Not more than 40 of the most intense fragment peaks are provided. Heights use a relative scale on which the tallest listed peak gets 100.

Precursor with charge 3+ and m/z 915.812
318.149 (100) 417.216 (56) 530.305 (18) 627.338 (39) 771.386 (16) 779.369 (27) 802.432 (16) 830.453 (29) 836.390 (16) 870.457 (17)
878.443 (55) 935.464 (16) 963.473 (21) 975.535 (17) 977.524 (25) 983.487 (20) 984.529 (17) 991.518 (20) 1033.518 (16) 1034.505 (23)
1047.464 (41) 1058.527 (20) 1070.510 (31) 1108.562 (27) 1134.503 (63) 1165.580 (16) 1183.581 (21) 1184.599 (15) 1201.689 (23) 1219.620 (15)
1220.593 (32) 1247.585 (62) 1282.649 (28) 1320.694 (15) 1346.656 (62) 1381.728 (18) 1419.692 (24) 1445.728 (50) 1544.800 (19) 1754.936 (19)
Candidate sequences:
1) GLM[+15.9949]VITGSESPIVVVLSGSM[+15.9949]EPAFHR: probable, 90%
Molecular formula: C120H197N31O38S2 | Calculated monoisotopic mass: 2744.3877 Da | Cleavages seen: 11 of 25 | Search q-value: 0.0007 | Protein's organism: Homo sapiens | Observed mass: 2744.414 Da
Matched peaks:
b3: 318.149
y10: 1134.503
y11: 1247.585
y12: 1346.656
b4: 417.216
y13: 1445.728
y9: 1047.464
y5: 627.338
b11-18: 1070.510
y12-64: 1282.649
y21^2: 1108.562
y11-64: 1183.581
y14: 1544.800
y16: 1754.936
b14-18: 1381.728
b5: 530.305

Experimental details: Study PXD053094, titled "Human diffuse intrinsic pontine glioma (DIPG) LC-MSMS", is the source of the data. The specimen is from Homo sapiens. Sample details: material: anti-Flag immunoprecipitate from whole-cell lysate; extract: Flag affinity pull-down, SDS-PAGE gel bands. Enzymatic digestion was performed using trypsin. The spectra come from Q Exactive HF, and fragmentation was by HCD.